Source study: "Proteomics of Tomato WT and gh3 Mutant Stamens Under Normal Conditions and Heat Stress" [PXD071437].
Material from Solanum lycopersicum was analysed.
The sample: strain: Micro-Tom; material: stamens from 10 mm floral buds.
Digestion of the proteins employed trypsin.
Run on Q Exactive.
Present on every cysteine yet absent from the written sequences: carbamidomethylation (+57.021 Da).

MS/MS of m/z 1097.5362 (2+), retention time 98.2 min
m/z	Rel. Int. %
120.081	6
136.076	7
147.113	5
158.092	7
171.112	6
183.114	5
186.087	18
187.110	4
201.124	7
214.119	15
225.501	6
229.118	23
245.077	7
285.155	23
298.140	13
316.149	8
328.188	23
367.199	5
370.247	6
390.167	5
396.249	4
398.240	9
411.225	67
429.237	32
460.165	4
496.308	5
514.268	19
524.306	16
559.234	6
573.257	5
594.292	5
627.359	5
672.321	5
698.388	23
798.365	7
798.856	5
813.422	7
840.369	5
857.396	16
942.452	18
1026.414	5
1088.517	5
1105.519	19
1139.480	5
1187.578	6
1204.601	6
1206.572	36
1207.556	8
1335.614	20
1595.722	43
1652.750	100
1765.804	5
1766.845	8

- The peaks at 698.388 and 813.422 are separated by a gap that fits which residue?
  Observed difference: 115.034. Matching residue: aspartate (D). Residue mass: 115.027.

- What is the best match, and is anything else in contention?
  LDVTIGPYETYEDALFGYK (99%)

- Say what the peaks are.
  - 120.081: imm(F)
- 136.076: imm(Y)
- 147.113: y1
- 171.112: int. IG
- 201.124: a2
- 229.118: b2
- 245.077: int. ED
- 298.140: int. DVT-H2O
- 316.149: int. DVT
- 328.188: b3
- 367.199: y3
- 390.167: int. PYE
- 411.225: b4-H2O
- 429.237: b4
- 514.268: y4
- 524.306: b5-H2O
- 627.359: y5
- 698.388: y6
- 798.365: y13^2
- 813.422: y7
- 942.452: y8
- 1088.517: precursor-H2O^2
- 1105.519: y9
- 1206.572: y10
- 1335.614: y11
- 1595.722: y13
- 1652.750: y14

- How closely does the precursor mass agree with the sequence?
  m/z calculated: 1097.5332. Resulting error: +2.8 ppm.

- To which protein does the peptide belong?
  Nudix hydrolase domain-containing protein (A0A3Q7HQL1), residues 455 to 473.

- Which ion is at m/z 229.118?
  m/z 229.118 is labelled b2, which refers to the first 2 residues (LD), charge 1+.

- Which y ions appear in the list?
  y1, y3, y4, y5, y6, y7, y8, y9, y10, y11, y13 and y14.